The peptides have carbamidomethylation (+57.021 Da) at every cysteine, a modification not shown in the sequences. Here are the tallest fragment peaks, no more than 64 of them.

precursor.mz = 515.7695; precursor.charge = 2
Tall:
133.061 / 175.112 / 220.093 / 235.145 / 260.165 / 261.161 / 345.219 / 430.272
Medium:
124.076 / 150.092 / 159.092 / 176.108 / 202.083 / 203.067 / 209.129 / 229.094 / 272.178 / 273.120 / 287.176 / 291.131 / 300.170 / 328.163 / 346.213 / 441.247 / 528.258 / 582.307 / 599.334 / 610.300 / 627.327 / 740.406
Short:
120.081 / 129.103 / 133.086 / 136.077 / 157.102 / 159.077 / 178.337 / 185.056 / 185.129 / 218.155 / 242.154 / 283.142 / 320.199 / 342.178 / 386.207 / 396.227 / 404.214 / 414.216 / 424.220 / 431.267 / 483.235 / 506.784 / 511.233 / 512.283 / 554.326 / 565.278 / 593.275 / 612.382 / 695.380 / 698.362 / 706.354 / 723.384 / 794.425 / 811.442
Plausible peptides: {"WINNVIASN": "99%"}
Formula: C46H71N13O14; Theoretical neutral mass: 1029.5243 Da; Precursor error: +0.1 ppm; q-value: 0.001; Protein match: Chymotrypsin-like elastase family member 1 (CELA1, Q9UNI1); Location: 250-258; Specificity: one end was not made by the enzyme; Stretches of unproven order: W1-I2
Fragment ions: y1 (133.061), immonium W (159.092), y2-H2O (202.083), y2-NH3 (203.067), y2 (220.093), a2 (272.178), y3-H2O (273.120), y3 (291.131), b2 (300.170), internal NNV (328.163), internal INN (342.178), y4-H2O (386.207), y4 (404.214), b3 (414.216), internal INNV (441.247), b4-NH3 (511.233), b4 (528.258), a5 (599.334), b5-NH3 (610.300), b5 (627.327), b6-NH3 (723.384), b6 (740.406), b7-NH3 (794.425), b7 (811.442)

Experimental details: Sample origin: Homo sapiens. The study assesses protamine isoforms and post-translational modifications in human sperm to find how they differ in infertile men with reduced sperm motility or low sperm count. Sperm from fertile normozoospermic men, infertile asthenozoospermic men and infertile oligoasthenoteratozoospermic men were analysed by top-down and bottom-up LC-MS. These bottom-up runs digest gel-isolated protamine bands with trypsin, chymotrypsin or elastase. Conditions of this sample: material: sperm; extract: acid-extracted protamines, gel bands of protamine 1 and 2. For digestion, trypsin was used. The peptides were measured on Orbitrap Fusion Lumos.